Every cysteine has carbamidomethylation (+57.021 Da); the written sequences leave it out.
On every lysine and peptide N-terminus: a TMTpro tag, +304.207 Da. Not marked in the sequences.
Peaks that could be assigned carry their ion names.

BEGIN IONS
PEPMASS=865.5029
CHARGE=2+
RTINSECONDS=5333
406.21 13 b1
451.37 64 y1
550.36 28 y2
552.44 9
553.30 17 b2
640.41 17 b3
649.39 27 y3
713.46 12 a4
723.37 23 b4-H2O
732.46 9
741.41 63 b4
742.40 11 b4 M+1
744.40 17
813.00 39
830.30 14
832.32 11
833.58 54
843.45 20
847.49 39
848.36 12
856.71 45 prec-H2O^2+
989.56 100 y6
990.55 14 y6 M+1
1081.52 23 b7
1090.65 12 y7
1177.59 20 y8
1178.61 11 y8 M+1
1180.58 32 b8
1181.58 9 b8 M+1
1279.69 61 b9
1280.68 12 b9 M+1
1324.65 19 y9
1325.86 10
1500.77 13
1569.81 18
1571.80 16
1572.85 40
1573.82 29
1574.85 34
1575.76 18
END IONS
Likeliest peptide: TFSTPNEVVK, 99%
Mods: only the fixed ones
Precursor mass error: +0.3 ppm
Share of listed intensity explained: 61%
Source protein: Zinc finger and BTB domain-containing protein 2 (ZBTB2, Q8N680)
Location: 456-465
Protein's organism: Homo sapiens
Residues whose order the peaks leave open: P5-E7

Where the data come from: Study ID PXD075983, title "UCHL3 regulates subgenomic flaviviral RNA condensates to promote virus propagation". The biological source of the sample is Homo sapiens. Conditions of this sample: strain: HEK293; material: streptavidin pulldown of cell lysate; extract: biotinylated proteins (BASU proximity labelling, streptavidin enrichment); mixed conditions: ZIKV sfRNA-BoxB or control RNA motif, Zika virus or mock infection. Protease for the digest: trypsin. Instrument = Q Exactive HF; fragmentation = CID. Expect fragment mass errors of up to 0.5 m/z.